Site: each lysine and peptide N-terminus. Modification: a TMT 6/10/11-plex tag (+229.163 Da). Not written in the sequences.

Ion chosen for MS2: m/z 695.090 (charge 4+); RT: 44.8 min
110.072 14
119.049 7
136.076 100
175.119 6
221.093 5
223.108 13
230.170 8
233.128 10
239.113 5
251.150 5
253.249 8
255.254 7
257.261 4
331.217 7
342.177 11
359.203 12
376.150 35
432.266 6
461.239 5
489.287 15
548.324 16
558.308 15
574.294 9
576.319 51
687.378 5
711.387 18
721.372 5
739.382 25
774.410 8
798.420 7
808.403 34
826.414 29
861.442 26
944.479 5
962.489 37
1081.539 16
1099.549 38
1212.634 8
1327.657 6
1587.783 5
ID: TTGSYSYGGSPYDIHTSSLSQPSR
Conf.: 99%
Could also be: none
Modified residues: only the fixed ones | Chemical formula: C117[13C]4H182N31[15N]O43 | Calculated mass: 2776.3143 Da | Cleavages seen: 17 of 23 | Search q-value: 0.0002 | Protein's organism: Pisum sativum | Order not shown by the fragments: Y7-S10, P11-Y12, S20-Q21, P22-S23
Explained peaks: 175.119 -> y1 +R, 359.203 -> y3 +PS, 574.294 -> y5 +SQ, 687.378 -> y6 +L, 774.410 -> y7 +S, 861.442 -> y8 +S, 962.489 -> y9 +T, 1099.549 -> y10 +H, 1212.634 -> y11 +I, 1327.657 -> y12 +D, 1587.783 -> y14 +PY, 331.217 -> b1 +T, 432.266 -> b2 +T, 489.287 -> b3 +G, 576.319 -> b4 +S, 739.382 -> b5 +Y, 826.414 -> b6 +S, 342.177 -> y3-NH3, 944.479 -> y9-H2O, 1081.539 -> y10-H2O, 558.308 -> b4-H2O, 721.372 -> b5-H2O, 808.403 -> b6-H2O, 548.324 -> a4, 711.387 -> a5, 798.420 -> a6, 221.093 -> internal YG, 239.113 -> internal HT, 251.150 -> internal IH, 376.150 -> internal PYD, 110.072 -> immonium H, 136.076 -> immonium Y, 230.170 -> tag ion

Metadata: In terms of species, the sample is from Lathyrus oleraceus subsp. oleraceus. The sample: material: seed protein isolate. The digestion used trypsin. Acquired on Q Exactive.